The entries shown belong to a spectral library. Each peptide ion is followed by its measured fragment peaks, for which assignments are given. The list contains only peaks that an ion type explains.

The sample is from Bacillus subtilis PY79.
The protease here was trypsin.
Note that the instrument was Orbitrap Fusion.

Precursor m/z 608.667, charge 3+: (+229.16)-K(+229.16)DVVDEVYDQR
136.076 10 immonium Y
175.119 14 y(1)
230.171 12 tag ion
285.168 6 y(2)-H2O
286.152 13 y(2)-NH3
303.178 99 y(2)
559.434 7 a(1)
680.338 6 y(5)
702.451 99 b(2)
801.525 23 b(3)
809.381 16 y(6)
872.599 7 a(4)
900.596 13 b(4)
924.410 10 y(7)
1015.623 100 b(5)
1023.476 8 y(8)
1116.669 21 a(6)
1122.546 12 y(9)
1144.665 99 b(6)
1215.737 11 a(7)
1237.575 5 y(10)
1243.740 28 b(7)
1521.825 40 b(9)
1823.995 43 parent
Estimated confidence: 0.99

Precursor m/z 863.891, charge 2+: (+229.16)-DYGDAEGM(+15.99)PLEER
136.076 9 immonium Y
158.093 13 y(1)-NH3
175.119 53 y(1)
230.171 54 tag ion
304.163 52 y(2)
317.203 9 a(1)
340.188 12 internal PLE
345.198 67 b(1)
480.267 31 a(2)
508.262 11 b(2)
565.284 10 b(3)
626.317 16 y(5)-NH3
643.343 31 y(5)
652.318 8 a(4)
680.311 100 b(4)
726.382 8 y(6)-CH4SO
751.348 35 b(5)
783.401 37 y(7)-CH4SO
831.896 51 parent-CH4SO(2+)
852.396 15 a(6)
880.391 36 b(6)
937.412 73 b(7)
983.481 79 y(9)-CH4SO
1020.449 37 b(8)-CH4SO
1155.528 17 y(11)-CH4SO
1318.594 46 y(12)-CH4SO
Estimated confidence: 0.99

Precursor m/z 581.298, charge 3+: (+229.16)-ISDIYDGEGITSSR
102.055 6 immonium E
136.076 46 immonium Y
173.056 9 internal DG
175.119 11 y(1)
187.072 5 internal GE
230.171 14 tag ion
245.125 4 y(2)-NH3
279.098 6 internal YD
315.260 4 a(1)
343.255 6 b(1)
349.184 7 y(3)
430.288 4 b(2)
433.206 4 y(4)-NH3
450.232 29 y(4)
545.315 100 b(3)
563.316 8 y(5)
620.338 38 y(6)
630.404 6 a(4)
658.400 52 b(4)
749.382 5 y(7)
806.403 21 y(8)
821.464 10 b(5)
903.419 4 y(9)-H2O
921.431 15 y(9)
936.491 14 b(6)
993.512 9 b(7)
1179.576 6 b(9)
Estimated confidence: 0.99

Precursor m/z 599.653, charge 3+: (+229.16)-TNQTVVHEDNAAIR
110.072 60 immonium H
175.119 25 y(1)
230.171 40 tag ion
267.110 11 internal HE
331.219 9 b(1)
445.262 26 b(2)
544.322 54 y(5)
573.321 59 b(3)
646.374 22 a(4)
656.358 61 b(4)-H2O
659.349 41 y(6)
674.369 100 b(4)
745.443 25 a(5)
755.428 9 b(5)-H2O
773.438 66 b(5)
788.392 78 y(7)
872.506 36 b(6)
925.451 98 y(8)
1024.519 36 y(9)
1253.636 9 b(9)
1367.678 13 b(10)
1438.719 9 b(11)
Estimated confidence: 0.99

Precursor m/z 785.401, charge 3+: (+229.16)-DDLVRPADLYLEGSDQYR
136.076 38 immonium Y
175.119 39 y(1)
230.171 37 tag ion
284.125 20 internal PAD
345.198 19 b(1)
460.225 35 b(2)
466.242 48 y(3)
573.310 32 b(3)
672.379 18 b(4)
725.323 30 y(6)
811.453 29 b(5)-NH3
828.480 16 b(5)
854.366 19 y(7)
967.450 21 y(8)
1005.501 27 y(17)(2+)
1094.568 14 b(8)-NH3
1111.597 96 b(8)
1130.513 19 y(9)
1243.598 42 y(10)
1359.750 18 a(10)
1387.743 37 b(10)
1472.835 14 a(11)
1500.830 21 b(11)
1526.713 23 y(13)
1629.873 23 b(12)
1894.968 23 y(16)
2354.191 100 parent
Estimated confidence: 0.99

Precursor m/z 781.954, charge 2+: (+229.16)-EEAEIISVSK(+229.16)
230.171 79 tag ion
330.131 6 internal EAE
331.219 16 a(1)
359.214 22 b(1)
376.277 50 y(1)
460.262 14 a(2)
463.310 31 y(2)
488.257 33 b(2)
531.300 9 a(3)
559.295 21 b(3)
562.379 10 y(3)
649.411 35 y(4)
660.343 20 a(4)
688.338 100 b(4)
762.496 25 y(5)
773.428 11 a(5)
801.422 58 b(5)
875.580 12 y(6)
914.507 31 b(6)
983.528 20 b(7)-H2O
1001.538 20 b(7)
1075.658 8 y(8)
1082.596 11 b(8)-H2O
1204.700 6 y(9)
Estimated confidence: 0.99